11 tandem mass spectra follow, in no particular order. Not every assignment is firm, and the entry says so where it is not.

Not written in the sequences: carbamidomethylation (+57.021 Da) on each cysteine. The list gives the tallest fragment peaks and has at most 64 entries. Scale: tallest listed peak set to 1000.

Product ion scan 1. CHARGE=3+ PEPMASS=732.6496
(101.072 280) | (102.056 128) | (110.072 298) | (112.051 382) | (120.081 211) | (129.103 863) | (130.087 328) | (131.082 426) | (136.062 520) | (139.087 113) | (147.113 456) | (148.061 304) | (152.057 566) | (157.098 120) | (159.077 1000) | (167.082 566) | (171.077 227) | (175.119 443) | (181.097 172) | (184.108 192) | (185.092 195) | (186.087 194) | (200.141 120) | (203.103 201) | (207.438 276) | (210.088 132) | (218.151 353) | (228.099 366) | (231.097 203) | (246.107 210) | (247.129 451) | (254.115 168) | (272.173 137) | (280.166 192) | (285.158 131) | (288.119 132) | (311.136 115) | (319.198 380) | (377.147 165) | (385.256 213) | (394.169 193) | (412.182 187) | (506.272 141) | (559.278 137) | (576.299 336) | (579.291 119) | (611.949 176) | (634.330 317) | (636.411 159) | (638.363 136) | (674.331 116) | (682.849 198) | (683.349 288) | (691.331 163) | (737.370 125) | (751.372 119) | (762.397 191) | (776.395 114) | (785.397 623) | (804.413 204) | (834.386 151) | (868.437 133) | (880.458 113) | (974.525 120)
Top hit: TGSTT[Phospho]PSAGRS[Phospho]LDLDQETAK picked at isotope +1
Confidence: 35%
Could also be: TGSTT[Phospho]PS[Phospho]AGRSLDLDQETAK picked at isotope +1 (30%); TGS[Phospho]TTPSAGRS[Phospho]LDLDQETAK picked at isotope +1 (10%); TGS[Phospho]TTPS[Phospho]AGRSLDLDQETAK picked at isotope +1 (5%)
Peak annotations (first sequence):
101.072  immonium Q
102.056  immonium E
129.103  y(1)-18
130.087  y(1)-17
131.082  a(2)
147.113  y(1)
159.077  b(2)
200.141  y(2)-18
218.151  y(2)
228.099  b(3)-18
246.107  b(3)
319.198  y(3)
559.278  y(5)-17
576.299  y(5)
691.331  y(6)
785.397  y(15)-98(2+)
804.413  y(7)
834.386  y(15)(2+)

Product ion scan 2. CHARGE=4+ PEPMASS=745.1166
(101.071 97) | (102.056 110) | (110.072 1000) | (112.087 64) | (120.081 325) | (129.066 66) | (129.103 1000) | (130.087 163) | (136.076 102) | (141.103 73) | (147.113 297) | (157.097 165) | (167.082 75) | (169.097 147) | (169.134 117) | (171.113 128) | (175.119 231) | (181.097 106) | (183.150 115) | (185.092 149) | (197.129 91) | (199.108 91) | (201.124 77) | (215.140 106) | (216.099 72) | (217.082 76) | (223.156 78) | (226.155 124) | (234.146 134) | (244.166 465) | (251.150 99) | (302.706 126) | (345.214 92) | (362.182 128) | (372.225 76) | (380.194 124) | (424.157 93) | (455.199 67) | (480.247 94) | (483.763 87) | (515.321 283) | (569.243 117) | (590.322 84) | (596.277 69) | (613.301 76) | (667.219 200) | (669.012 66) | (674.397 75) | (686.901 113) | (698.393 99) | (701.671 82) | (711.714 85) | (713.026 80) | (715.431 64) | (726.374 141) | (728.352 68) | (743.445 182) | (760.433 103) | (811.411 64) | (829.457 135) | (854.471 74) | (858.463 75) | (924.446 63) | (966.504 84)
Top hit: RNS[Phospho]DNPTITTQTDKQSSLGHSIPALSK picked at isotope +1
Confidence: 60%
Peak annotations:
101.071  immonium Q
110.072  immonium H
112.087  immonium R-17
129.103  y(1)-18
130.087  y(1)-17
147.113  y(1)
201.124  y(4)-17(2+)
234.146  y(2)
424.157  b(7)-18(2+)
455.199  b(4)-98
515.321  y(5)
569.243  b(5)-98
590.322  y(12)-17(2+)
667.219  b(5)
715.431  y(7)

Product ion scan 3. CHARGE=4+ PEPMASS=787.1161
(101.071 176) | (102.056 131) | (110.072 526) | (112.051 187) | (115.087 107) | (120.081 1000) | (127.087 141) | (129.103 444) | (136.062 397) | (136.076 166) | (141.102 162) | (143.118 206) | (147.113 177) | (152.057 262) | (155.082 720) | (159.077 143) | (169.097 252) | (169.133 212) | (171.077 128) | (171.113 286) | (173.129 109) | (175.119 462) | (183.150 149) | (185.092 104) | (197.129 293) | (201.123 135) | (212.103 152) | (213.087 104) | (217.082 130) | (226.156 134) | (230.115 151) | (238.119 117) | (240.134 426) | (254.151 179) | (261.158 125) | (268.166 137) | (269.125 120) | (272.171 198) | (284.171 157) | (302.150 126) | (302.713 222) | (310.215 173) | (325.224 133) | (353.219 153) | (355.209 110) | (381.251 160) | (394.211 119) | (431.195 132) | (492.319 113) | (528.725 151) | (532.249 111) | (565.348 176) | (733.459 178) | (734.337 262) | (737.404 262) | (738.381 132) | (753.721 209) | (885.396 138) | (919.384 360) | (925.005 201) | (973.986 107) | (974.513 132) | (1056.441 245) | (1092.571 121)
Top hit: AVS[Phospho]LPVLAPGFENGGTSPNSLHGSNEGNGER picked at isotope +1
Confidence: 80%
Could also be: AVS[Phospho]LPVLAPGFEN[Deamidated]GGTSPNSLHGSNEGNGER (10%)
Peak annotations (first sequence):
102.056  immonium E
110.072  immonium H
120.081  immonium F
143.118  a(2)
171.113  b(2)
175.119  y(1)
238.119  y(4)(2+)
240.134  b(3)-98
302.150  int. PGF
310.215  int. LPV
353.219  b(4)-98
381.251  int. PVLA
431.195  int. PGFE
528.725  y(10)(2+)
532.249  y(5)
733.459  b(8)-98
734.337  y(14)(2+)
885.396  y(18)(2+)
919.384  y(9)
1056.441  y(10)

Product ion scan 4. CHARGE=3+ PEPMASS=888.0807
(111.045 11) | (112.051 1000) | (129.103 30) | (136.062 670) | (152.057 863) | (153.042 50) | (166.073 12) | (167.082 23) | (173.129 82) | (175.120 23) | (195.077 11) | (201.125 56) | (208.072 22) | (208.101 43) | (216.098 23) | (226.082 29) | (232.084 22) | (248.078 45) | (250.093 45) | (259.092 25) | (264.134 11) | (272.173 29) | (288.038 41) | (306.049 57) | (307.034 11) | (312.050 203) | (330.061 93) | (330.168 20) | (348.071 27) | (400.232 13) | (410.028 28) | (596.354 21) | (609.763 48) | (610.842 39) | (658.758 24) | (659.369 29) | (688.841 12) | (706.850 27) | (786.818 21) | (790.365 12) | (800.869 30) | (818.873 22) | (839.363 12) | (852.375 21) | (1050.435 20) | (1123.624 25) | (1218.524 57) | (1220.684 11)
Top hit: NTT[Phospho]PGNRSTAPS[Phospho]PPPSAGSKPVPQR picked at isotope +1
Confidence: 60%
Could also be: NTT[Phospho]PGNRST[Phospho]APSPPPSAGSKPVPQR picked at isotope +1 (10%); NTT[Phospho]PGNRS[Phospho]TAPSPPPSAGSKPVPQR picked at isotope +1 (5%)
Peak annotations (first sequence):
175.120  y(1)
216.098  b(2)
400.232  y(3)
596.354  y(5)
610.842  y(12)(2+)
659.369  y(13)(2+)
1123.624  y(11)
1220.684  y(12)

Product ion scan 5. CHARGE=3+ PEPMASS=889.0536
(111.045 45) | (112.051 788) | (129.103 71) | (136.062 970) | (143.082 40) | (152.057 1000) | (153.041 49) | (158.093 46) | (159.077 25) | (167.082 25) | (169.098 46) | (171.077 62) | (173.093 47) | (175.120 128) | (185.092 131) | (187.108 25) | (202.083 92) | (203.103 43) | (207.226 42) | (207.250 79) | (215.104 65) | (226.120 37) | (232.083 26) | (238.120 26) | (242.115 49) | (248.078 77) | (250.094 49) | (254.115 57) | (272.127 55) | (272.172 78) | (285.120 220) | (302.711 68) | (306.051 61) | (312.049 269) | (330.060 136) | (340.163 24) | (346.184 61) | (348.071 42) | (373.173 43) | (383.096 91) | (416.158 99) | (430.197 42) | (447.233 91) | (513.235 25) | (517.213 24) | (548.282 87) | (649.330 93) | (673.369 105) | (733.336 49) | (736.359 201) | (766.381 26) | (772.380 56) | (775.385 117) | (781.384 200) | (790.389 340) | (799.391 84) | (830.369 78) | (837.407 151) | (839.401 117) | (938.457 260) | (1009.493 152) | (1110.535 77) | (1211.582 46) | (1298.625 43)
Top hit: SNT[Phospho]MTTSTTSATTSTTATTSTTTGNR picked at isotope +2
Confidence: 50%
Could also be: S[Phospho]NTMTTSTTSATTSTTATTSTTTGNR picked at isotope +2 (10%); SNTMTTS[Phospho]TTSATTSTTATTSTTTGNR picked at isotope +2 (5%); SNTMTTSTTS[Phospho]ATTSTTATTSTTTGNR picked at isotope +2 (5%)
Peak annotations (first sequence):
158.093  y(1)-17
175.120  y(1)
202.083  b(2)
285.120  b(3)-98
346.184  y(3)
383.096  b(3)
416.158  b(4)-98
447.233  y(4)
517.213  b(5)-98
548.282  y(5)
649.330  y(6)
736.359  y(7)
837.407  y(8)
938.457  y(9)
1009.493  y(10)
1110.535  y(11)
1211.582  y(12)
1298.625  y(13)

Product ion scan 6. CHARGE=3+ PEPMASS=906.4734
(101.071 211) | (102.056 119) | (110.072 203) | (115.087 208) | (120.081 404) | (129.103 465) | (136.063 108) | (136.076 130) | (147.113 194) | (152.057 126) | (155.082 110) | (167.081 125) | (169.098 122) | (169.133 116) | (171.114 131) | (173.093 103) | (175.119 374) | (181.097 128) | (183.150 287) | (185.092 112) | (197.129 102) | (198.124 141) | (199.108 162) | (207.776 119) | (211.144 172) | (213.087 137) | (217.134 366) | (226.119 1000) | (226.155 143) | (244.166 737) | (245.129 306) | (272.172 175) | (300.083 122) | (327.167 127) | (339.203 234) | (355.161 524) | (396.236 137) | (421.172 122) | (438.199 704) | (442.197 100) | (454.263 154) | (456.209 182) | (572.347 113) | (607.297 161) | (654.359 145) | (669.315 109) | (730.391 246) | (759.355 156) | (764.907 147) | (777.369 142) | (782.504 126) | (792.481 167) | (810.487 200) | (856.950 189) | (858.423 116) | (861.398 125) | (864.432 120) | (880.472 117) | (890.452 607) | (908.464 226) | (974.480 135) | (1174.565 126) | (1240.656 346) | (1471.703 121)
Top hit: RGS[Phospho]ILSTIPQETLPTQDNINTLPK picked at isotope +1
Confidence: 85%
Peak annotations:
101.071  immonium Q
102.056  immonium E
129.103  y(1)-18
147.113  y(1)
226.155  y(2)-18
244.166  y(2)
327.167  int. PTQ
339.203  int. IPQ
355.161  int. PQE
396.236  b(4)-98
442.197  int. PTQD
456.209  int. PQET
572.347  y(5)
607.297  b(5)
777.369  b(7)-18
810.487  b(8)-98
880.472  a(8)
890.452  b(8)-18
908.464  b(8)
1240.656  y(11)

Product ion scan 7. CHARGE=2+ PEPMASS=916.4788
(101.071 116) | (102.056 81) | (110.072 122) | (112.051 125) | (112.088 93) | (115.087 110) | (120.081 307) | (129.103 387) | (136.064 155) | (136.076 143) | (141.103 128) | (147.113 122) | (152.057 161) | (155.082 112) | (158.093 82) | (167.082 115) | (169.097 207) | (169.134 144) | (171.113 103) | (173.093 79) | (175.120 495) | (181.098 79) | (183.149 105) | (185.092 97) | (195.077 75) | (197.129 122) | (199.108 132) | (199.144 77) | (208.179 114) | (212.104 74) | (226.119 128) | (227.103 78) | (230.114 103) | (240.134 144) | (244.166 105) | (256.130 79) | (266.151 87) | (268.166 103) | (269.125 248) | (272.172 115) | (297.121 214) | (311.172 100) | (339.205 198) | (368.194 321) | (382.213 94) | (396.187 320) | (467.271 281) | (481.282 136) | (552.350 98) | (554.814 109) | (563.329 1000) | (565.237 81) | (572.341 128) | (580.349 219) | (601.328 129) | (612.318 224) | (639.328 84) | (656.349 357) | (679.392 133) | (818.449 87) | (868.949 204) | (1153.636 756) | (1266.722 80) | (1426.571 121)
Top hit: VVS[Phospho]AQIPSSLLPQQQR picked at isotope +1
Confidence: 90%
Peak annotations:
101.071  immonium Q
112.088  immonium R-17
158.093  y(1)-17
175.120  y(1)
199.144  b(2)
268.166  b(3)-98
339.205  b(4)-98
565.237  b(5)
580.349  b(6)-98
639.328  y(5)-17
656.349  y(5)
1153.636  y(10)
1266.722  y(11)

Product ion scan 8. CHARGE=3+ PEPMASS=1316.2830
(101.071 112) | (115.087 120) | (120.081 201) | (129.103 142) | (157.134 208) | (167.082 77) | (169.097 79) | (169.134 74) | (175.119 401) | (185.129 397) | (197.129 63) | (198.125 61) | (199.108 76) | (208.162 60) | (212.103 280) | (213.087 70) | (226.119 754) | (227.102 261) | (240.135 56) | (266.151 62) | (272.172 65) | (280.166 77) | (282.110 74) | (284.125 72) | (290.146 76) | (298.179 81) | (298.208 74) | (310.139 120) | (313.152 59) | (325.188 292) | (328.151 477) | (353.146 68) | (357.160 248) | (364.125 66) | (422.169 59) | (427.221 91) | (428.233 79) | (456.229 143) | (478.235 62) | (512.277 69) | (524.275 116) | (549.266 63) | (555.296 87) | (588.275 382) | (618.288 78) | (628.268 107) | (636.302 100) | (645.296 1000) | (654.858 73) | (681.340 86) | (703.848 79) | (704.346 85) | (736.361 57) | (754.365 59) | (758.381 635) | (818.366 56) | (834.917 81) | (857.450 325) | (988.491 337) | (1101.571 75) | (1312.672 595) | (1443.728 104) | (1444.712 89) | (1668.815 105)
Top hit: AIIPET[Phospho]PVTEFEDTPVSPDASPQMPNIMVLGPSNDR picked at isotope +2
Confidence: 65%
Could also be: AIIPETPVTEFEDTPVS[Phospho]PDASPQMPNIMVLGPSNDR picked at isotope +2 (5%); AIIPETPVTEFEDT[Phospho]PVSPDASPQMPNIMVLGPSNDR picked at isotope +2 (5%); AIIPETPVTEFEDTPVSPDAS[Phospho]PQMPNIMVLGPSNDR picked at isotope +2 (5%)
Peak annotations (first sequence):
101.071  immonium Q
120.081  immonium F
157.134  a(2)
169.134  int. PV-28
175.119  y(1)
185.129  b(2)
197.129  int. PV
198.125  int. PQ-28
199.108  int. TP
212.103  int. PN
213.087  int. PD
226.119  int. PQ
227.102  int. PE
280.166  int. PVT-18
284.125  int. PDA
290.146  y(2)
298.179  int. PVT
313.152  int. SPQ
325.188  int. PNI
357.160  int. PQM
427.221  int. PVTE
456.229  int. MPNI
555.296  int. PNIMV
588.275  y(5)
628.268  y(6)-17
645.296  y(6)
681.340  int. PQMPNI
758.381  y(7)
834.917  y(15)(2+)
857.450  y(8)
988.491  y(9)
1101.571  y(10)
1312.672  y(12)
1668.815  y(15)

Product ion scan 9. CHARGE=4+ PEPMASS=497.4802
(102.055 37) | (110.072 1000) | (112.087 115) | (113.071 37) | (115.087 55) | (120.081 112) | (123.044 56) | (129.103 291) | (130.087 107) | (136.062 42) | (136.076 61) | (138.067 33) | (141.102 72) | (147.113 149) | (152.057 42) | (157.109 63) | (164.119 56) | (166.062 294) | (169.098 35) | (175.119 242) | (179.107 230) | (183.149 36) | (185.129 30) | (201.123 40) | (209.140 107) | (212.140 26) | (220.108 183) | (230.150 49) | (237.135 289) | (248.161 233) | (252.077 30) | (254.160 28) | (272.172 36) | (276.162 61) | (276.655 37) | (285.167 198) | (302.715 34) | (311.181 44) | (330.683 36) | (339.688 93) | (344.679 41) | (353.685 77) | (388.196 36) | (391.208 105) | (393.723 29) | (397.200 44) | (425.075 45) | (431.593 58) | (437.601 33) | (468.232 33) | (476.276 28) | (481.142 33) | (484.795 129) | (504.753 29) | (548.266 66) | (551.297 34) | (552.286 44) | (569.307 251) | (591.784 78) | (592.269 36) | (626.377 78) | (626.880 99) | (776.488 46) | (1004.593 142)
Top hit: RPLSDHSSTGS[Phospho]PDHTRR picked at isotope +1
Confidence: 75%
Could also be: RPLSDHSST[Phospho]GSPDHTRR picked at isotope +1 (15%)
Peak annotations (first sequence):
110.072  immonium H
112.087  immonium R-17
157.109  y(1)-18
175.119  y(1)
201.123  int. LS
237.135  b(2)-17
254.160  b(2)
276.162  y(4)-18(2+)
276.655  y(4)-17(2+)
285.167  y(4)(2+)
344.679  b(6)-18(2+)
353.685  b(6)(2+)
388.196  b(7)-18(2+)
391.208  y(6)(2+)
397.200  b(7)(2+)
504.753  y(9)-98(2+)
548.266  y(10)-98(2+)
551.297  b(5)-18
552.286  b(5)-17
569.307  b(5)
591.784  y(11)-98(2+)

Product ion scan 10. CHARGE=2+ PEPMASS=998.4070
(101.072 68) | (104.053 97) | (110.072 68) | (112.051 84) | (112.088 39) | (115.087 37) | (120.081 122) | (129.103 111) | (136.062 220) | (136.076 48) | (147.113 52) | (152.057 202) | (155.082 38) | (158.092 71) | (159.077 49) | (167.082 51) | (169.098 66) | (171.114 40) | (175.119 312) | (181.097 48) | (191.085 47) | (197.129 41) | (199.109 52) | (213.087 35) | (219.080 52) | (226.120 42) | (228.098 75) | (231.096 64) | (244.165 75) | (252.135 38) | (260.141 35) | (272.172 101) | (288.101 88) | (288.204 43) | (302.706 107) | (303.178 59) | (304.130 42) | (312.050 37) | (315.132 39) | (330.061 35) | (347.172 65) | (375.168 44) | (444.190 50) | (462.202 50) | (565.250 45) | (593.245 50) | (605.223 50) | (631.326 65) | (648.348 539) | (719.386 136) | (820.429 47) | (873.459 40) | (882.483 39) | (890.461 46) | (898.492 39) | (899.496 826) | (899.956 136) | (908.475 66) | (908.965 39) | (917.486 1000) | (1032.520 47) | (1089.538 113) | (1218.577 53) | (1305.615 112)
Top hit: MSSAS[Phospho]FSEGDPTAPTFQR
Confidence: 70%
Could also be: MSS[Phospho]ASFSEGDPTAPTFQR (25%)
Peak annotations (first sequence):
101.072  immonium Q
104.053  immonium M
112.088  immonium R-17
120.081  immonium F
158.092  y(1)-17
159.077  int. SA
169.098  int. AP
171.114  int. PT-28
175.119  y(1)
181.097  int. PT-18
191.085  a(2)
199.109  int. PT
213.087  int. DP
219.080  b(2)
288.101  b(3)-18
303.178  y(2)
593.245  b(6)-98
631.326  y(5)-17
648.348  y(5)
719.386  y(6)
820.429  y(7)
917.486  y(8)
1032.520  y(9)
1089.538  y(10)
1218.577  y(11)
1305.615  y(12)

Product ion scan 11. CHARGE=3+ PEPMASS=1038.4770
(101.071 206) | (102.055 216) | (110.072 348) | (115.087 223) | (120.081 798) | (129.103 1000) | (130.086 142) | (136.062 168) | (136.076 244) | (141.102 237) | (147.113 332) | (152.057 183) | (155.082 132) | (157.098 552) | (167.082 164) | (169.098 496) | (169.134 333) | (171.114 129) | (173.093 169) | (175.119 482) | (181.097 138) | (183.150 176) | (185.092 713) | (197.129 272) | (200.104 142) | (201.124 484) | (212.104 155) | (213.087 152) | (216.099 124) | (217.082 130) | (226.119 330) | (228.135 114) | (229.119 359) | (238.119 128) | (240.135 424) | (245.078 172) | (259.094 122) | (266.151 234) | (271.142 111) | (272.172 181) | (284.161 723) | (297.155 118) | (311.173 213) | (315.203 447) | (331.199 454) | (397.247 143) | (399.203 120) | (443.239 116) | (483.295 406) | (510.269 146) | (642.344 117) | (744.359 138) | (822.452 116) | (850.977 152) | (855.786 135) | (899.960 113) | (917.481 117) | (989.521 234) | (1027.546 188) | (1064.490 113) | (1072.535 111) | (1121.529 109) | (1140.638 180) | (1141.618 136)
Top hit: SPVLEDDDFES[Phospho]DADDKILSEAEKPAPAK picked at isotope +2
Confidence: 85%
Peak annotations:
102.055  immonium E
120.081  immonium F
129.103  y(1)-18
130.086  y(1)-17
147.113  y(1)
157.098  a(2)
167.082  b(2)-18
185.092  b(2)
201.124  y(2)-17
240.135  int. APA
266.151  b(3)-18
284.161  b(3)
315.203  y(3)
397.247  b(4)
483.295  y(5)
1027.546  y(10)
1140.638  y(11)

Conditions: The sample derives from Neurospora crassa. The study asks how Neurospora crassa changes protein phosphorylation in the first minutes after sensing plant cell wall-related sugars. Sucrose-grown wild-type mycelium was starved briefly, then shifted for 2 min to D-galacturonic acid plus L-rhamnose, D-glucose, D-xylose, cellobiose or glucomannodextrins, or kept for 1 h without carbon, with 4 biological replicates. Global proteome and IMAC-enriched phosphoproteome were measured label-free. Protease: trypsin. Recorded on Q Exactive.